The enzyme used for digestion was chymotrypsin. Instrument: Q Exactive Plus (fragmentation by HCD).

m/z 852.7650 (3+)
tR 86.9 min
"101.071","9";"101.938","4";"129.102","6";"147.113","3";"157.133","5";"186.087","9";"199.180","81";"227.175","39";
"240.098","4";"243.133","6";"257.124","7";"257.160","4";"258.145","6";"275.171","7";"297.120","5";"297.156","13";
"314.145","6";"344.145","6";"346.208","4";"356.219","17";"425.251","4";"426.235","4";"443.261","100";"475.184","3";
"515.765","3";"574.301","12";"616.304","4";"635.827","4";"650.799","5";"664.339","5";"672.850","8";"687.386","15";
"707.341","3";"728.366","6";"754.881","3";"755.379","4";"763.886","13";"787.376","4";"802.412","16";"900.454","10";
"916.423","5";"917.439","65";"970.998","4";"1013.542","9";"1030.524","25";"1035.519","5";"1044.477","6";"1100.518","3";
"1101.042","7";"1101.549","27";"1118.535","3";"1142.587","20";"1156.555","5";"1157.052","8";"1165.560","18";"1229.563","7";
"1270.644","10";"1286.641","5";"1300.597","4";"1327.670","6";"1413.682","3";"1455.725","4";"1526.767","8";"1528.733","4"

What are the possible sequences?
LIEMEQRLEQGQAIDDLMPAQK
How sure: 0.99

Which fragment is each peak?
  147.113 y1
  275.171 y2
  346.208 y3
  443.261 y4
  574.301 y5
  687.386 y6
  802.412 y7
  917.439 y8
  1030.524 y9
  515.765 y9²⁺
  1286.641 y12
  970.998 y17²⁺
  1035.519 y18²⁺
  1101.042 y19²⁺
  1165.560 y20²⁺
  227.175 b2
  356.219 b3
  616.304 b5
  900.454 b7
  1013.542 b8
  1142.587 b9
  1270.644 b10
  635.827 b10²⁺
  1327.670 b11
  664.339 b11²⁺
  1455.725 b12
  728.366 b12²⁺
  1526.767 b13
  763.886 b13²⁺
  129.102 y1-H2O
  257.160 y2-H2O
  258.145 y2-NH3
  425.251 y4-H2O
  426.235 y4-NH3
  1156.555 y20-H2O²⁺
  1157.052 y20-NH3²⁺
  754.881 b13-H2O²⁺
  755.379 b13-NH3²⁺
  199.180 a2
  186.087 internal-QG
  243.133 internal-IE
  257.124 internal-GQA
  297.156 internal-PAQ
  314.145 internal-QGQ
  344.145 internal-IDD
  475.184 internal-DDLM
  101.071 Imm-Q

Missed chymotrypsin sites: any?
3, after L1, L8 and L17.

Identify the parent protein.
Creatine kinase B-type (CKB, P12277), residues 360 to 381.